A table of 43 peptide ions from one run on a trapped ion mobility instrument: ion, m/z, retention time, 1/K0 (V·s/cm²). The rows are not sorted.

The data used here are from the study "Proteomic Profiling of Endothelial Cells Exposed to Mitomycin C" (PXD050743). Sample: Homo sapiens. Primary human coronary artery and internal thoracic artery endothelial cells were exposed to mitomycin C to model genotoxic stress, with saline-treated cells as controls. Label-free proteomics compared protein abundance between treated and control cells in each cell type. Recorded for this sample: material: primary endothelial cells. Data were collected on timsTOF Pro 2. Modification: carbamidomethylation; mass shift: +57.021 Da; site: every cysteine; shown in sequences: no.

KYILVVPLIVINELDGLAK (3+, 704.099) RT 63.7 min; 1/K0 = 0.994
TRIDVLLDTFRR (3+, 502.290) RT 39.9 min; 1/K0 = 0.815
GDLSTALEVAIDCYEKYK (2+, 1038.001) RT 57.0 min; 1/K0 = 1.330
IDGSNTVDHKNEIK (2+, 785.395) RT 7.4 min; 1/K0 = 1.028
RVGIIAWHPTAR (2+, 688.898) RT 21.0 min; 1/K0 = 0.987
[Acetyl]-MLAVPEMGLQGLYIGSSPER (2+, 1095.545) RT 62.8 min; 1/K0 = 1.379
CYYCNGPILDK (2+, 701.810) RT 21.3 min; 1/K0 = 1.017
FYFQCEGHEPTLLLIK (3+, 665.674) RT 49.9 min; 1/K0 = 0.909
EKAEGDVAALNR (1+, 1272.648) RT 9.9 min; 1/K0 = 1.549
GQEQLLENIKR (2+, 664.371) RT 18.8 min; 1/K0 = 0.983
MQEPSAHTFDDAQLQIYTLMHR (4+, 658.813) RT 48.5 min; 1/K0 = 0.966
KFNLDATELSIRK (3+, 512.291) RT 26.6 min; 1/K0 = 0.817
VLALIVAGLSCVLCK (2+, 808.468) RT 62.3 min; 1/K0 = 1.151
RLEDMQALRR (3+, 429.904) RT 12.0 min; 1/K0 = 0.762
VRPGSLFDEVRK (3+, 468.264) RT 19.9 min; 1/K0 = 0.790
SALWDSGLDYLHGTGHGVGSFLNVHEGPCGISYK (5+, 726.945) RT 52.4 min; 1/K0 = 1.014
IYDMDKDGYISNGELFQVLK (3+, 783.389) RT 51.9 min; 1/K0 = 1.019
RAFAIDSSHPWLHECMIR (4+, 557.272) RT 31.6 min; 1/K0 = 0.900
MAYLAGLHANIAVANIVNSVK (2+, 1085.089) RT 54.3 min; 1/K0 = 1.315
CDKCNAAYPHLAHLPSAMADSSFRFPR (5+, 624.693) RT 37.5 min; 1/K0 = 0.953
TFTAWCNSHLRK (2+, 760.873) RT 15.1 min; 1/K0 = 1.041
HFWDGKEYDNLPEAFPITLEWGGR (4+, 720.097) RT 58.2 min; 1/K0 = 0.971
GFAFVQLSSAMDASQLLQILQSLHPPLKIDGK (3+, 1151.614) RT 63.9 min; 1/K0 = 1.315
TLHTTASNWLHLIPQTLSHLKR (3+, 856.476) RT 49.8 min; 1/K0 = 1.090
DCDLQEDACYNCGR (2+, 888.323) RT 13.8 min; 1/K0 = 1.068
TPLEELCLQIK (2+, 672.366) RT 44.1 min; 1/K0 = 0.978
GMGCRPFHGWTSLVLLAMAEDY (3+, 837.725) RT 61.5 min; 1/K0 = 0.945
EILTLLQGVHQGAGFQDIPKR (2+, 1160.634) RT 44.3 min; 1/K0 = 1.385
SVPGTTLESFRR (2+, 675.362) RT 20.4 min; 1/K0 = 1.000
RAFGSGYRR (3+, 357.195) RT 6.5 min; 1/K0 = 0.717
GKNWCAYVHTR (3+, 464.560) RT 13.8 min; 1/K0 = 0.757
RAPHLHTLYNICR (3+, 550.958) RT 14.4 min; 1/K0 = 0.854
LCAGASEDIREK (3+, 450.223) RT 9.4 min; 1/K0 = 0.785
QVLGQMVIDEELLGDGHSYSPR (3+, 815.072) RT 49.0 min; 1/K0 = 1.044
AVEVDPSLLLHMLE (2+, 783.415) RT 62.4 min; 1/K0 = 1.052
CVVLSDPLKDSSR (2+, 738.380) RT 23.3 min; 1/K0 = 1.044
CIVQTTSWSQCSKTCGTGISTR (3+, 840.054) RT 21.7 min; 1/K0 = 0.954
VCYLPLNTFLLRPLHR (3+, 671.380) RT 54.4 min; 1/K0 = 0.958
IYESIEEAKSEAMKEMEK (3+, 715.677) RT 31.5 min; 1/K0 = 0.989
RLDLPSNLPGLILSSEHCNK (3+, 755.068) RT 49.7 min; 1/K0 = 1.038
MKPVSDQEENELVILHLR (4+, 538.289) RT 37.9 min; 1/K0 = 0.842
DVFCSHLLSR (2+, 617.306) RT 28.0 min; 1/K0 = 0.961
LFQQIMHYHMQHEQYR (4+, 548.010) RT 24.0 min; 1/K0 = 0.837